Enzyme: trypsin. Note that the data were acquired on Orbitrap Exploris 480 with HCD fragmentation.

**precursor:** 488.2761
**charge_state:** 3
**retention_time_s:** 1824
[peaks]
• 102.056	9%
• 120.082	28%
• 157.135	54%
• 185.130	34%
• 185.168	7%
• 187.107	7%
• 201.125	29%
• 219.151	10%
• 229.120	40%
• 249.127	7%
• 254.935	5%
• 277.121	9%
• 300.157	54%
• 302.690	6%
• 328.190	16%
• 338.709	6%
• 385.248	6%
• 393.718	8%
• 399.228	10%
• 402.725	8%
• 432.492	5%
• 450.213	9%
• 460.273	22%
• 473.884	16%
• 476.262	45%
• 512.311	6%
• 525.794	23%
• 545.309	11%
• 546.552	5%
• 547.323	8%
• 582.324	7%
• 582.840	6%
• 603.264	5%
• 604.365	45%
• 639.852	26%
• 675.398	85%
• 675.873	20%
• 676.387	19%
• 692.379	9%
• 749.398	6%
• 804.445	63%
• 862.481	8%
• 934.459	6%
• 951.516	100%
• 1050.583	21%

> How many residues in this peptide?
The peptide is 13 residues long.

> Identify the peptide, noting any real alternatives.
{"LADLVFEAGMLRK": 0.99}

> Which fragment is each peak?
604.37	y5
302.69	y5++
675.40	y6
804.45	y7
402.73	y7++
951.52	y8
476.26	y8++
1050.58	y9
525.79	y9++
639.85	y11++
185.13	b2
300.16	b3
512.31	b5
393.72	y7-H2O++
157.14	a2
201.13	int. DL-CO
229.12	int. DL
249.13	int. FE-CO
277.12	int. FE
328.19	int. DLV
399.23	int. ADLV
102.06	immonium E
120.08	immonium F

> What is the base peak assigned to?
m/z 951.516 represents y8, namely the last 8 residues (FEAGMLRK), charge 1+.

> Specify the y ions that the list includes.
y5, y6, y7, y8, y9 and y11.